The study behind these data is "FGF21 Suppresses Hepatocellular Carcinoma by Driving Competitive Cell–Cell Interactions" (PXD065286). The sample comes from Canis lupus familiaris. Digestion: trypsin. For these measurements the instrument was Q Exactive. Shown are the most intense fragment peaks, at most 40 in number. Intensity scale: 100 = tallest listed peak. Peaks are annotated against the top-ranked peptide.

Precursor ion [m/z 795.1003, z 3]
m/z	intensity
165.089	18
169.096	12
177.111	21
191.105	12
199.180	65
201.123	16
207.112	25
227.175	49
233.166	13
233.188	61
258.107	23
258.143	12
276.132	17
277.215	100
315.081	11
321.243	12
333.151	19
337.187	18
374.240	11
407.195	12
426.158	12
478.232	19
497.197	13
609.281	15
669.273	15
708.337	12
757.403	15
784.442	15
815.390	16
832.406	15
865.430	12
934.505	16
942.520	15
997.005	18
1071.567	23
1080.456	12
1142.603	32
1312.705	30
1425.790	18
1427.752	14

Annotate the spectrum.
a2 = 199.180, b2 = 227.175, internal-AGE = 258.107, y2-H2O = 258.143, internal-FQ = 276.132, internal-FQG = 333.151, b3 = 374.240, y3 = 407.195, y4 = 478.232, y5 = 609.281, y6 = 708.337, y22³⁺ = 757.403, y15²⁺ = 784.442, y8 = 934.505, y20-NH3²⁺ = 997.005, b11 = 1071.567, y10 = 1142.603, b14 = 1312.705, y13 = 1425.790

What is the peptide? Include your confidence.
ILFQGAGEAALGIAHLIVMAMEK (very strong)